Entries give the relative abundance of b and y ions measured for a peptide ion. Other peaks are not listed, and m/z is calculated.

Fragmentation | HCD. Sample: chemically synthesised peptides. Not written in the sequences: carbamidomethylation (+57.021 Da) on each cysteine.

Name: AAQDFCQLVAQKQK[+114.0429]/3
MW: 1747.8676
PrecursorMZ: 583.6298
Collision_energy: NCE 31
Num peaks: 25
143.081 22 b2
261.156 15 y1
271.140 7 b3
323.188 2 y4 2+
358.706 7 y5 2+
386.167 6 b4
389.214 15 y2
408.240 4 y6 2+
517.309 33 y3
528.812 1 y8 2+
533.235 8 b5
608.827 5 y9 2+
645.368 21 y4
682.361 6 y10 2+
693.266 8 b6
716.405 100 y5
739.875 6 y11 2+
803.904 5 y12 2+
815.473 45 y6
821.325 20 b7
839.422 2 y13 2+
928.557 12 y7
934.409 12 b8
1056.616 3 y8
1216.647 2 y9

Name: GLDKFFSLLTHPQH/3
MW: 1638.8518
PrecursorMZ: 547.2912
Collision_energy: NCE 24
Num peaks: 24
156.077 91 y1
171.113 24 b2
259.627 49 y4 2+
286.140 21 b3
310.151 32 y5 2+
366.693 41 y6 2+
381.188 100 y3
414.235 22 b4
423.235 15 y7 2+
511.289 21 b9 2+
518.247 26 y4
540.285 41 y9 2+
561.303 18 b5
613.819 88 y10 2+
619.295 93 y5
630.343 42 b11 2+
677.867 46 y11 2+
708.372 19 b6
732.379 40 y6
735.380 96 y12 2+
742.898 71 b13 2+
795.404 33 b7
908.488 61 b8
1021.572 25 b9

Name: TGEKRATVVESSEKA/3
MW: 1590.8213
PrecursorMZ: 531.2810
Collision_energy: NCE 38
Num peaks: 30
159.076 48 b2
218.150 100 y2
286.661 4 b5 2+
288.119 13 b3
347.193 13 y3
372.704 24 b7 2+
416.214 5 b4
422.238 61 b8 2+
434.225 22 y4
471.772 50 b9 2+
521.257 59 y5
536.293 45 b10 2+
572.315 8 b5
579.809 32 b11 2+
588.815 4 y11 2+
623.325 17 b12 2+
643.352 23 b6
650.299 60 y6
652.862 21 y12 2+
687.847 15 b13 2+
717.383 8 y13 2+
744.400 24 b7
745.894 22 y14 2+
749.368 42 y7
843.468 62 b8
848.436 6 y8
942.537 37 b9
1071.579 24 b10
1158.611 4 b11
1245.643 10 b12

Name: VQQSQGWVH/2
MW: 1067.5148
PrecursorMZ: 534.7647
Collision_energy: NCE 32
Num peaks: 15
156.077 100 y1
228.134 81 b2
255.145 52 y2
356.193 12 b3
357.172 2 y6 2+
421.201 1 y7 2+
441.224 11 y3
443.225 3 b4
485.230 3 y8 2+
498.246 48 y4
626.305 9 y5
713.337 61 y6
814.384 2 b7
841.395 41 y7
969.454 3 y8

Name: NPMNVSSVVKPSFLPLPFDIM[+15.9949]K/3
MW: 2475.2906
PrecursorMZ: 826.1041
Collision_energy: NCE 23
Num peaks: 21
212.103 18 b2
343.143 18 b3
457.186 18 b4
488.762 36 y8 2+
556.255 36 b5
710.881 27 y12 2+
750.898 27 b14 2+
766.380 55 y6
774.928 18 y13 2+
824.463 18 y14 2+
829.387 9 b8
855.966 9 b16 2+
917.513 18 y16 2+
928.456 27 b9
961.029 64 y17 2+
976.517 100 y8
1010.563 27 y18 2+
1067.584 55 y19 2+
1133.105 18 y20 2+
1420.755 18 y12
1500.788 18 b14

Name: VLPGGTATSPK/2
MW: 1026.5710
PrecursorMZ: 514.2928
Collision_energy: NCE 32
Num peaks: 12
147.113 3 y1
213.160 6 b2
244.166 8 y2
331.198 3 y3
408.217 100 y9 2+
432.245 2 y4
464.759 2 y10 2+
503.282 3 y5
604.330 2 y6
661.352 10 y7
718.373 32 y8
815.426 37 y9

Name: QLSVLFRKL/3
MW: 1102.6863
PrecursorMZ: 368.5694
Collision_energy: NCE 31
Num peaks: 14
132.102 6 y1
242.150 1 b2
260.197 7 y2
282.187 9 y4 2+
338.729 21 y5 2+
388.263 5 y6 2+
416.298 15 y3
422.756 4 b7 2+
431.779 8 y7 2+
486.803 6 b8 2+
563.366 100 y4
676.450 92 y5
775.519 6 y6
862.551 7 y7

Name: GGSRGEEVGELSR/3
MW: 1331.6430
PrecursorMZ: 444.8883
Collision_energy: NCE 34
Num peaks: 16
115.050 2 b2
175.119 13 y1
262.151 16 y2
358.183 2 b4
375.235 38 y3
415.205 2 b5
504.278 15 y4
544.247 22 b6
561.299 100 y5
609.807 3 y11 2+
660.367 11 y6
673.290 79 b7
772.358 5 b8
789.410 1 y7
829.380 5 b9
958.422 3 b10

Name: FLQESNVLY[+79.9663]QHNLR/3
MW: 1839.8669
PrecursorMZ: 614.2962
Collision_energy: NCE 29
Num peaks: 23
175.119 21 y1
261.160 66 b2
270.156 4 y4 2+
288.203 14 y2
389.218 23 b3
402.246 26 y3
455.700 35 y6 2+
512.242 70 y7 2+
518.261 5 b4
539.305 38 y4
561.776 38 y8 2+
605.293 5 b5
618.798 33 y9 2+
662.314 100 y10 2+
667.363 42 y5
726.835 81 y11 2+
790.865 54 y12 2+
847.406 37 y13 2+
910.393 92 y6
1023.477 93 y7
1122.546 19 y8
1236.589 9 y9
1323.620 10 y10

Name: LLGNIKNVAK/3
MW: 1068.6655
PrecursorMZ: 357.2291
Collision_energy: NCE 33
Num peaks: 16
147.113 89 y1
216.134 3 y4 2+
218.150 50 y2
227.175 8 b2
317.218 18 y3
336.724 8 y6 2+
393.745 16 y7 2+
398.240 10 b4
422.256 72 y8 2+
431.261 60 y4
478.798 18 y9 2+
559.356 100 y5
672.440 37 y6
753.462 3 b7
786.483 12 y7
843.505 28 y8

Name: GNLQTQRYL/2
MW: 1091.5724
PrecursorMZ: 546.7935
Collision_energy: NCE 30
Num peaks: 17
132.102 5 y1
172.072 64 b2
285.156 36 b3
295.165 10 y2
399.714 3 b7 2+
404.719 4 y6 2+
413.214 4 b4
451.266 20 y3
461.261 8 y7 2+
481.246 1 b8 2+
579.325 30 y4
642.321 2 b6
680.373 100 y5
798.422 11 b7
808.431 61 y6
921.515 16 y7
961.485 3 b8